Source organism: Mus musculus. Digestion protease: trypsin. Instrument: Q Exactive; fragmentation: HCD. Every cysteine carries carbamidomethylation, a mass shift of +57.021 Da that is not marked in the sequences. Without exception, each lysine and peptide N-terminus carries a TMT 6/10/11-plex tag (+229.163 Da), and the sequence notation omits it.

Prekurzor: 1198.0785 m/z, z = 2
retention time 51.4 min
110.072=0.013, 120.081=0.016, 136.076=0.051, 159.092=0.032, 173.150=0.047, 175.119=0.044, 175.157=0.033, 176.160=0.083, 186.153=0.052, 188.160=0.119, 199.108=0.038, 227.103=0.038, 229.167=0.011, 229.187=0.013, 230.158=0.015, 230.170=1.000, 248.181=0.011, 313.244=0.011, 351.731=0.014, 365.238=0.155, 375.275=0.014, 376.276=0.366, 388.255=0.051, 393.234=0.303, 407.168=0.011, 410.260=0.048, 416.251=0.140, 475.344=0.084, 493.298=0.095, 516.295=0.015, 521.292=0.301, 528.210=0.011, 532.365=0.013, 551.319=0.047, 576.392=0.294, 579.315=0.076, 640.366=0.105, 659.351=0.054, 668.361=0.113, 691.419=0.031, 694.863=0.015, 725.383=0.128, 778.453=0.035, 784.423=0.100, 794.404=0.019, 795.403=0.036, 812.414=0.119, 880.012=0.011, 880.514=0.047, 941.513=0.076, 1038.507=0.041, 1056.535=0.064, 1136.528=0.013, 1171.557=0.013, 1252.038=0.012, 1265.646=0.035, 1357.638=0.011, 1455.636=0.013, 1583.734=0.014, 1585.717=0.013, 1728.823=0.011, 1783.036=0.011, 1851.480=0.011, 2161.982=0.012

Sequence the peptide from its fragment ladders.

The 2+ precursor ion, m/z 1198.0785, has neutral mass 2394.142 Da.

y fragments, read from the C-terminus, starting with one water and one proton (19.018):
y1 376.276: +357.258 = K(+229.16)
y2 475.344: +99.068 = V
y3 576.392: +101.048 = T
y4 691.419: +115.027 = D
y5 778.453: +87.034 = S
y6 941.513: +163.060 = Y
y7 1056.535: +115.022 = D
y9 1357.638: +301.103 = tentatively D + W, order unknown
y11 1583.734: +226.096 = tentatively E + P, order unknown
Remainder from the last y ion to MH+: 811.42 = a gap (residues unknown)

b series, read from the N-terminus, starting from a proton (1.007):
b1 393.234: +392.227 = Y with the terminal +229.16
b2 521.292: +128.058 = Q
b3 668.361: +147.069 = F
b4 725.383: +57.022 = G
b5 812.414: +87.031 = S
b7 1038.507: +226.093 = tentatively E + P, order unknown

What the steps support is YQFGS{226.093}{301.103}DYSDTVK; they leave the rest open.

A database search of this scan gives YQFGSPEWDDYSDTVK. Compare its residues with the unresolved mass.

226.093: PE, 226.095 by calculation
301.103: WD, 301.106 by calculation
The peptide's calculated mass is 2394.142 Da.

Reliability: almost certain
Ions assigned:
- 376.276: y1
- 475.344: y2
- 576.392: y3
- 691.419: y4
- 778.453: y5
- 941.513: y6
- 1056.535: y7
- 1357.638: y9
- 1583.734: y11
- 393.234: b1
- 521.292: b2
- 668.361: b3
- 725.383: b4
- 812.414: b5
- 1038.507: b7
- 794.404: b5-H2O
- 365.238: a1
- 493.298: a2
- 640.366: a3
- 784.423: a5
- 199.108: int(PE-CO)
- 227.103: int(PE)
- 528.210: int(PEWD)
- 120.081: immonium F
- 136.076: immonium Y
- 159.092: immonium W
- 230.170: tag ion